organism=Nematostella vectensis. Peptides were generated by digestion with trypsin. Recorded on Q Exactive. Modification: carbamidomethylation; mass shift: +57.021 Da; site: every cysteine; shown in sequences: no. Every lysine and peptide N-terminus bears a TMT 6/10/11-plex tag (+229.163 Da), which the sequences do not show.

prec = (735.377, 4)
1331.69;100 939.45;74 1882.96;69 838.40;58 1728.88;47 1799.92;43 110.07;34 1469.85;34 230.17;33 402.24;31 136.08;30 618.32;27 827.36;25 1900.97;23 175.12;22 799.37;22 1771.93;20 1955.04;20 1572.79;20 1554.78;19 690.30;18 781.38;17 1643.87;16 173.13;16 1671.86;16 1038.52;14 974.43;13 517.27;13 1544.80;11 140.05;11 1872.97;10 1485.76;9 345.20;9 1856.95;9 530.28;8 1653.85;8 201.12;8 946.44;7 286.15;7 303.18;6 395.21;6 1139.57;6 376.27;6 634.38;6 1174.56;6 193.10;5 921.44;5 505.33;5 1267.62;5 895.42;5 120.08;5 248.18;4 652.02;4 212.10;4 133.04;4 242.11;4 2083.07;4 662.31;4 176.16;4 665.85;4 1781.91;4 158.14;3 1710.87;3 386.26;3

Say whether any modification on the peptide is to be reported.
No, none.

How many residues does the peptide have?
It contains 23 residues.

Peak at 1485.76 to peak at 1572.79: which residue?
The gap amounts to 87.03; the matching residue is serine (S) at residue mass 87.03.

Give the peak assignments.
175.12  y1
303.18  y2
402.24  y3
517.27  y4
618.32  y5
781.38  y6
838.40  y7
939.45  y8
1038.52  y9
1139.57  y10
1267.62  y12
345.20  b1
530.28  b3
690.30  b4
827.36  b5
974.43  b6
1331.69  b7
1485.76  b9
1572.79  b10
1671.86  b11
1728.88  b12
1799.92  b13
1900.97  b14
286.15  y2-NH3
921.44  y8-H2O
1554.78  b10-H2O
1653.85  b11-H2O
1710.87  b12-H2O
1781.91  b13-H2O
1882.96  b14-H2O
2083.07  b16-H2O
662.31  a4
799.37  a5
946.44  a6
1544.80  a10
1643.87  a11
1771.93  a13
1872.97  a14
173.13  internal-TV-CO
201.12  internal-TV
242.11  internal-PGS
505.33  internal-FK
110.07  imm(H)
120.08  imm(F)
133.04  imm(C(cam))
136.08  imm(Y)
230.17  intact tag

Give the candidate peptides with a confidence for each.
- DGQCHFKPGSVGATVTGYTDVQR [0.99]

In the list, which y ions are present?
y1, y2, y3, y4, y5, y6, y7, y8, y9, y10 and y12.